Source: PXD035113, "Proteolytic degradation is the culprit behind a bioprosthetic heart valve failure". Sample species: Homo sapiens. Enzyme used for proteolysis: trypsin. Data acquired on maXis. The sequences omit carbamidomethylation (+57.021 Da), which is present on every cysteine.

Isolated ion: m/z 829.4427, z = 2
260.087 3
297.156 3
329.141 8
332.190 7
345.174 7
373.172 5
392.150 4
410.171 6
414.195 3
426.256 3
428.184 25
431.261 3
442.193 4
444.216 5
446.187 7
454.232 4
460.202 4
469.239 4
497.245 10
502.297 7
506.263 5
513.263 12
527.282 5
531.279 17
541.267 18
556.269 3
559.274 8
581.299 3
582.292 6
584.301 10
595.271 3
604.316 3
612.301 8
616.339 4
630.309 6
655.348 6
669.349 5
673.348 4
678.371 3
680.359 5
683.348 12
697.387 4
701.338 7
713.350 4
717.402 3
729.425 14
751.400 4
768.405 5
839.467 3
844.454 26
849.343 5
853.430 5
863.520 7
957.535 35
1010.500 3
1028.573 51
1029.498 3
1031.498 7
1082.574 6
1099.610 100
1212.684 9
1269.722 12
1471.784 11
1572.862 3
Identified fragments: y3 +ANK 332.190, y4 +V 431.261, y5 +A 502.297, y6 +N 616.339, y7 +L 729.425, y8 +D 844.454, y9 +L 957.535, y10 +A 1028.573, y11 +A 1099.610, y12 +I 1212.684, y13 +G 1269.722, y15 +SD 1471.784, b5 446.187, b6 +I 559.274, b7 +A 630.309, b8 +A 701.338, y11-NH3 1082.574, b5-H2O 428.184, b6-H2O 541.267, b7-H2O 612.301, a6 531.279, a8 673.348, int SDG 260.087, int SDGI 373.172, int DLNA 414.195
First choice: SVSDGIAALDLNAVANK, probability 0.99
Cleavages seen: 12 of 16; Source protein: Apolipoprotein B-100 (APOB, P04114); Residues whose order the peaks leave open: S1-V2, S3-D4, A15-K17